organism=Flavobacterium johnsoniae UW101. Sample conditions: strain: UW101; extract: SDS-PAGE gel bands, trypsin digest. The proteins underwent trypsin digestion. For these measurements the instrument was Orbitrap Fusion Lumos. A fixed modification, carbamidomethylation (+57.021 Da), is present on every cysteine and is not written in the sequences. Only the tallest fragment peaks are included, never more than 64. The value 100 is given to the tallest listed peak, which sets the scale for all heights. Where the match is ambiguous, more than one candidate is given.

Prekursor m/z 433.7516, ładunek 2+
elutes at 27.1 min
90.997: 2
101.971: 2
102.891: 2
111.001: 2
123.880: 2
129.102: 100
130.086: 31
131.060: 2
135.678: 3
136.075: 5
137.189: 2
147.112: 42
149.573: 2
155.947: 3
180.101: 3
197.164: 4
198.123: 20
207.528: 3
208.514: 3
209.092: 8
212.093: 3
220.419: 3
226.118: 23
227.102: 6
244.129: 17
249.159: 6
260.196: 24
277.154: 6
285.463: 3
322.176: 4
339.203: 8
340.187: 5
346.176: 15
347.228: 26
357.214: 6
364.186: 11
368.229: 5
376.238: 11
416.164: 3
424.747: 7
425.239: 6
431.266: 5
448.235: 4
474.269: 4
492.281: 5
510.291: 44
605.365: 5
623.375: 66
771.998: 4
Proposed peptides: {"DKITYVK": "favoured"}
Measured neutral mass: 865.489 Da
Peak identities: y(1)-H2O = 129.102; y(1)-NH3 = 130.086; immonium Y = 136.075; y(1) = 147.112; b(2)-H2O = 226.118; b(2)-NH3 = 227.102; b(2) = 244.129; b(3)-H2O = 339.203; b(3)-NH3 = 340.187; int. TYV-H2O = 346.176; b(3) = 357.214; int. TYV = 364.186; y(6)++ = 376.238; precursor-H2O++ = 424.747; precursor-NH3++ = 425.239; y(4)-H2O = 492.281; y(4) = 510.291; y(5)-H2O = 605.365; y(5) = 623.375